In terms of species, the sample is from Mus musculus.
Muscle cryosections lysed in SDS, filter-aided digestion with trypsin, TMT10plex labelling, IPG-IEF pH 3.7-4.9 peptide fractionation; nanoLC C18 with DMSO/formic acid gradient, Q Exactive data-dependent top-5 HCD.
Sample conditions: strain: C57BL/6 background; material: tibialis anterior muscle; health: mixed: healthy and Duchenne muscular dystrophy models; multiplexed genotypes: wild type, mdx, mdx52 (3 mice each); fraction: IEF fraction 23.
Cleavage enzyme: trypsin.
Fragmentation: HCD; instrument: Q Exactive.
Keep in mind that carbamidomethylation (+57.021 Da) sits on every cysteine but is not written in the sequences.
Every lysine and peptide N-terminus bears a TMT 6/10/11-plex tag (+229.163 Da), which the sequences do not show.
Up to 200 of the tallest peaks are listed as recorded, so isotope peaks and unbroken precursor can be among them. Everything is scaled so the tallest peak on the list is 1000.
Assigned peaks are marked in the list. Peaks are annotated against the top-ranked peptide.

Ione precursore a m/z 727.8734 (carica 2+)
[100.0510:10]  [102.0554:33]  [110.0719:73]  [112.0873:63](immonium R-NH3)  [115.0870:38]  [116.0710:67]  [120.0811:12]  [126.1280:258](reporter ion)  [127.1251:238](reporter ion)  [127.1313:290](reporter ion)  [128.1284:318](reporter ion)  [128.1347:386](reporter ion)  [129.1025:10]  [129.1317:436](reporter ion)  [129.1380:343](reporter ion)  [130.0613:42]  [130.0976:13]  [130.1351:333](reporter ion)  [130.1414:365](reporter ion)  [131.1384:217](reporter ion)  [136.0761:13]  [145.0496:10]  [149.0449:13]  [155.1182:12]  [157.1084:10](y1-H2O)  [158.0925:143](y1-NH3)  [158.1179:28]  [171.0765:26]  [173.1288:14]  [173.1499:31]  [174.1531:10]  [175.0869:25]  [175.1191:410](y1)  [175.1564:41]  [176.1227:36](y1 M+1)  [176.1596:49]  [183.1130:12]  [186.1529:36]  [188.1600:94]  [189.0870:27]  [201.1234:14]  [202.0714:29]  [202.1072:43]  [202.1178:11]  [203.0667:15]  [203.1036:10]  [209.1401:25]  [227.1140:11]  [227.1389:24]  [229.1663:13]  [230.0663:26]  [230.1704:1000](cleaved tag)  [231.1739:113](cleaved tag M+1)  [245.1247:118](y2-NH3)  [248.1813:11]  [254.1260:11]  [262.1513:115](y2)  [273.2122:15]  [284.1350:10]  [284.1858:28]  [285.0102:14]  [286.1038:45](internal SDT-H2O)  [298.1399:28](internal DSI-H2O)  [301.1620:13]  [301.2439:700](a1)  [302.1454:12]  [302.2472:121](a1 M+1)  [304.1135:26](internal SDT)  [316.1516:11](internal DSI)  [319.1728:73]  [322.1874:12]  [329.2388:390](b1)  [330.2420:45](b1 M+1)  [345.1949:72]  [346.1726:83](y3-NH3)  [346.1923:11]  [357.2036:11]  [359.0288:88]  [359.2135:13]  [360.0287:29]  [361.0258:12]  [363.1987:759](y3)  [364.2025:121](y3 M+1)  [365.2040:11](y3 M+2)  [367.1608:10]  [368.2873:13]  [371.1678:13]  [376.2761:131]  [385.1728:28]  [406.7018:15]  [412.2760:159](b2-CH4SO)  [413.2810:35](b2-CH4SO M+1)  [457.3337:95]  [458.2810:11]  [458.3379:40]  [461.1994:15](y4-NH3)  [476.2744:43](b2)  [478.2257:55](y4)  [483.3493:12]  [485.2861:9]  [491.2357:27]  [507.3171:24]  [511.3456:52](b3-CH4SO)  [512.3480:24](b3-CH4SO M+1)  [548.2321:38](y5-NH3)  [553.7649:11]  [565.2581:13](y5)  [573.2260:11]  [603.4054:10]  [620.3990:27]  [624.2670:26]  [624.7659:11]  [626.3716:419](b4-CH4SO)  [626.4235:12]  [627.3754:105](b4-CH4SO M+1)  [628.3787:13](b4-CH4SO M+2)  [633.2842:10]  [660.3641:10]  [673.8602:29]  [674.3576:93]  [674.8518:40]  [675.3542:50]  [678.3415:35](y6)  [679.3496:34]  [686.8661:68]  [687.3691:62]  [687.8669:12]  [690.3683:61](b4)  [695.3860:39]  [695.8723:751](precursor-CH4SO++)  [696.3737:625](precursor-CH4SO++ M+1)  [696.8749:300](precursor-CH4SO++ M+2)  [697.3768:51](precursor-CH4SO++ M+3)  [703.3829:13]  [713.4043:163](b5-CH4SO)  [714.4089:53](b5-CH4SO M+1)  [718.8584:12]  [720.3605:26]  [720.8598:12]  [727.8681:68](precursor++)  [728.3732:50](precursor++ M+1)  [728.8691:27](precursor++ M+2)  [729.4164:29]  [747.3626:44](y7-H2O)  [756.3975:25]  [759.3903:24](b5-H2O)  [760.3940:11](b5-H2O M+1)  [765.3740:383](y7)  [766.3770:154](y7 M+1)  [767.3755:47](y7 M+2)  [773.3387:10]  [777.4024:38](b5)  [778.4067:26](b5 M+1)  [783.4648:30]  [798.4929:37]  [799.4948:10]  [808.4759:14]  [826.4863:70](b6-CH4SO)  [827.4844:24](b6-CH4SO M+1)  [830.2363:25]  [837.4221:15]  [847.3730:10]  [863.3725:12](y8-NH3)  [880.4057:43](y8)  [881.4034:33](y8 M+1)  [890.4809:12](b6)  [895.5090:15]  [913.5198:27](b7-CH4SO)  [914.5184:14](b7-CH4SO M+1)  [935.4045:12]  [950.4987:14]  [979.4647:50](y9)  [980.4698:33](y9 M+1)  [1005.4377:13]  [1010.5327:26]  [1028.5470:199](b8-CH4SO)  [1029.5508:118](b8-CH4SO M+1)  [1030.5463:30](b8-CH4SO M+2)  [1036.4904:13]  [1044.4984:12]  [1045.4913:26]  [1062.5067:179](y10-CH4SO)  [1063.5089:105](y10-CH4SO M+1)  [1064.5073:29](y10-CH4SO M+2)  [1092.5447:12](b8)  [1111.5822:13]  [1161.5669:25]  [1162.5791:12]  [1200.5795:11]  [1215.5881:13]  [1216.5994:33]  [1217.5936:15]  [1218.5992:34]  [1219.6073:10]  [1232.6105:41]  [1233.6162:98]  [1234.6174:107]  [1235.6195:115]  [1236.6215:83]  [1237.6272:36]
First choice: VM(+15.99)VDSISDTSR
Probability correct: 0.99
Modifications: oxidation on M2
Error: +2.5 ppm
Explained intensity: 78%
Cleavages seen: 10 of 10
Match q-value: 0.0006
Neutral mass: 1453.732 Da
Residues the ladder does not order: none